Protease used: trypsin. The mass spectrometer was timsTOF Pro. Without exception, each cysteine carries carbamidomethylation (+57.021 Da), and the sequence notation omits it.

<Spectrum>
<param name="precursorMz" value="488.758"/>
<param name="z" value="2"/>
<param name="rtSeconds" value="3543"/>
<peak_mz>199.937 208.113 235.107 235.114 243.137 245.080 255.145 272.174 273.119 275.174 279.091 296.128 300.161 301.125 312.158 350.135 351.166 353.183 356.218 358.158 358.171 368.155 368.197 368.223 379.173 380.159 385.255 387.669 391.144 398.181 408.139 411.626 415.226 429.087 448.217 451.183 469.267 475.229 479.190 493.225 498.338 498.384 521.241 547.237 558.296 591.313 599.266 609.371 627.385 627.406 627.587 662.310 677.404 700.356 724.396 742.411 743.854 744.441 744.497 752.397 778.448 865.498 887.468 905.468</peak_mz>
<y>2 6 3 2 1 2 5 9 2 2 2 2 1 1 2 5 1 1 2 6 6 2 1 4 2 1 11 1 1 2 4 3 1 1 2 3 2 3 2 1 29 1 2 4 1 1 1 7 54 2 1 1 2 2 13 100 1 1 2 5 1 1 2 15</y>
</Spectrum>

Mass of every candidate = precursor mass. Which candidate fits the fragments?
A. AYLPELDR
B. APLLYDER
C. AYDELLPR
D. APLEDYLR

AYDELLPR, labeled C. Count the b and y ions that match: 3 for A, 1 for B, 8 for C and 1 for D.

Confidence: 0.99
What each peak is: 235.107 b2 | 255.145 y2-NH3 | 272.174 y2 | 350.135 b3 | 356.218 ELL internal | 358.158 DEL internal | 368.223 y3-NH3 | 385.255 y3 | 408.139 YDE internal | 498.338 y4 | 609.371 y5-H2O | 627.385 y5 | 724.396 y6-H2O | 742.411 y6 | 887.468 y7-H2O | 905.468 y7